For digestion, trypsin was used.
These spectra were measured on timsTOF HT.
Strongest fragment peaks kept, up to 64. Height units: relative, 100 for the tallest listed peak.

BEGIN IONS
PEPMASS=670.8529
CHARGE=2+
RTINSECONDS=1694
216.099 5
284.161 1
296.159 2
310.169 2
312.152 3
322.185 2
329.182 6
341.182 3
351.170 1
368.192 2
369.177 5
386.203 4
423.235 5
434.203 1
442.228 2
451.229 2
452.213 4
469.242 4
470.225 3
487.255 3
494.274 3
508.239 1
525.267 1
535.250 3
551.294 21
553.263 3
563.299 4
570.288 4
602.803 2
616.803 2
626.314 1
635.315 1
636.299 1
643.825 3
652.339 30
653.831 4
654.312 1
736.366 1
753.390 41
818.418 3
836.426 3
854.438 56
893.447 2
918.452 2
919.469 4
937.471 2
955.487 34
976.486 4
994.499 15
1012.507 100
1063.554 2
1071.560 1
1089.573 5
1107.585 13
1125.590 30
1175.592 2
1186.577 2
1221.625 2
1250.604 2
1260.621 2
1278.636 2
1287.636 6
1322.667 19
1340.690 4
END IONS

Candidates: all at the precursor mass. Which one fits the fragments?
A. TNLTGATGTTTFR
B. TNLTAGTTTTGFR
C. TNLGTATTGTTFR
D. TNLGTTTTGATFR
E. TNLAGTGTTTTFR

Selected: D, TNLGTTTTGATFR. Matched b and y ion counts: 10 for A, 6 for B, 12 for C, 16 for D and 8 for E.

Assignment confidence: probable, 90%
Fragment annotation: y10 1012.507, y8 854.438, y7 753.390, y9 955.487, y11 1125.590, y6 652.339, y5 551.294, y10-H2O 994.499, y11-H2O 1107.585, b3 329.182, y3 423.235, b2 216.099, b4-NH3 369.177, b5-H2O 469.242, b6-H2O 570.288, b4 386.203, parent 1340.690, y11(2+) 563.299, b5-NH3 470.225, y4 494.274, b3-NH3 312.152, b5 487.255, y8-H2O 836.426, y12-H2O 1221.625, y9-H2O 937.471, b4-H2O 368.192, y2 322.185, b10 918.452, y7-NH3 736.366, y6-NH3 635.315